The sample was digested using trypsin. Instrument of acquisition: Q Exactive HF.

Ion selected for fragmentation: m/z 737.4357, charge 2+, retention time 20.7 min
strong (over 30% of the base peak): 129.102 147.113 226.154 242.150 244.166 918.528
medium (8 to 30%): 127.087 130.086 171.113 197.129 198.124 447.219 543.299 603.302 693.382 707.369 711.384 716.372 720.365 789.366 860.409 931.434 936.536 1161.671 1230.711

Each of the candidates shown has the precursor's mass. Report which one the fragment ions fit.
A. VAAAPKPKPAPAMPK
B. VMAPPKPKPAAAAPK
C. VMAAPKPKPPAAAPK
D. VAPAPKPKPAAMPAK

VAAAPKPKPAPAMPK, option A. Totals of matched b and y ions: 9 for A, 3 for B, 3 for C and 2 for D.

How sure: very high, 99%
Annotated peaks: y1 at 147.113 | y2 at 244.166 | y5 at 543.299 | y7 at 711.384 | y9 at 936.536 | y11 at 1161.671 | b2 at 171.113 | b3 at 242.150 | b13 at 1230.711 | y1-H2O at 129.102 | y1-NH3 at 130.086 | y2-H2O at 226.154